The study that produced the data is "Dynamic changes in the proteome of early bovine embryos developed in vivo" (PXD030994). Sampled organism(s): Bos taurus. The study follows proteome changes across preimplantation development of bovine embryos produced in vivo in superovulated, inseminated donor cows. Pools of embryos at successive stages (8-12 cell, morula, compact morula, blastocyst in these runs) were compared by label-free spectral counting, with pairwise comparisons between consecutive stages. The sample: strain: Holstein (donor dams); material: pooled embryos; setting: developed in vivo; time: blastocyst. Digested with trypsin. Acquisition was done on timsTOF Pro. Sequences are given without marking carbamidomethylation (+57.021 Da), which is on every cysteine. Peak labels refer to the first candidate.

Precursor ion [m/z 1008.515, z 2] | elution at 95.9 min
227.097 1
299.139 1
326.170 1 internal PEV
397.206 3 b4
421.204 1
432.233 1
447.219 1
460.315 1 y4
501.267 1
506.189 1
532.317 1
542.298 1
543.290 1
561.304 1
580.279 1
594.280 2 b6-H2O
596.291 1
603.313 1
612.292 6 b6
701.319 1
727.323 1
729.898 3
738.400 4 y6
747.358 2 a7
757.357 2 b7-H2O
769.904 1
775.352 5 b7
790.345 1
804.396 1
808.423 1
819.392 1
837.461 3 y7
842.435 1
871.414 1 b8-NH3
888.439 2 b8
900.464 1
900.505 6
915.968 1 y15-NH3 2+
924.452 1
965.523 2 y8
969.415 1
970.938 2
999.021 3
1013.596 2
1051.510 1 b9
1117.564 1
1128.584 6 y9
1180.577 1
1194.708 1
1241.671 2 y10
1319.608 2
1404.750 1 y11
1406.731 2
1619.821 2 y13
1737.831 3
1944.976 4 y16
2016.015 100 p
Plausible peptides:
1. APEVSQYIYQVYDSILK (99%)
Mods: none
Bond coverage: 9 of 16
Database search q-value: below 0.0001
Observed mass: 2015.015 Da
Residues the ladder does not order: P2-V4, S5-Q6, Y12-D13, S14-K17